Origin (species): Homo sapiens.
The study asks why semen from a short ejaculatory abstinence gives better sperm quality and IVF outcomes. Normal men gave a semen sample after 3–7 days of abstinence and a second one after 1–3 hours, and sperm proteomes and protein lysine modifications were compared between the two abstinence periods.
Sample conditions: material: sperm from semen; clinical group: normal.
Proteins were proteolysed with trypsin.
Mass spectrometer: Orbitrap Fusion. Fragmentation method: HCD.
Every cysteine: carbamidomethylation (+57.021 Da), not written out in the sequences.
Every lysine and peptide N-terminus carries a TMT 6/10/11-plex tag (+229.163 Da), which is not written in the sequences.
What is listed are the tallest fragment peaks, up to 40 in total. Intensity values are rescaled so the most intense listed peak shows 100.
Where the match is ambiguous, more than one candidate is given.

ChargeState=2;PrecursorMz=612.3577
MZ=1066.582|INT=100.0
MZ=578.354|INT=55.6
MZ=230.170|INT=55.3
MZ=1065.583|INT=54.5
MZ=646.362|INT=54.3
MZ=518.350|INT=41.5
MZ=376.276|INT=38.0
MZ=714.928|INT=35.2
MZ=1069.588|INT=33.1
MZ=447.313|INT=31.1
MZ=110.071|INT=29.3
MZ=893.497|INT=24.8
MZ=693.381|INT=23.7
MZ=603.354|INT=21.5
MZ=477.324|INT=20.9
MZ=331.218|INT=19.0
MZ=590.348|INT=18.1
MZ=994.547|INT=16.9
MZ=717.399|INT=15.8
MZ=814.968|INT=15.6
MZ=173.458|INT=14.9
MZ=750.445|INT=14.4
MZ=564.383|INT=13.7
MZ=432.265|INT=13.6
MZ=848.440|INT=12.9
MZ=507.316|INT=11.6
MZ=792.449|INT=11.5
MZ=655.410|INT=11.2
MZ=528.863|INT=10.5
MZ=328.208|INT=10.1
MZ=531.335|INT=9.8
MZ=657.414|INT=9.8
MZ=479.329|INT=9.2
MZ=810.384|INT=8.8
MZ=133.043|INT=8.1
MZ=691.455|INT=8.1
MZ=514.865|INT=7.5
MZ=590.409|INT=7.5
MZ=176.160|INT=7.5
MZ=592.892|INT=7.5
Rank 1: TTVDAMK (0.99)
Theoretical neutral mass: 1222.6997 Da
Precursor error: +0.9 ppm
Bonds covered: 6 of 6
Observed mass: 1222.701 Da
Residues the ladder does not order: none
Assigned peaks:
- y3, 578.354
- intact tag, 230.170
- b4, 646.362
- y1, 376.276
- y6, 893.497
- y4, 693.381
- precursor-H2O++, 603.354
- b1, 331.218
- b5, 717.399
- b2, 432.265
- b6, 848.440
- y2, 507.316
- y5, 792.449
- b3, 531.335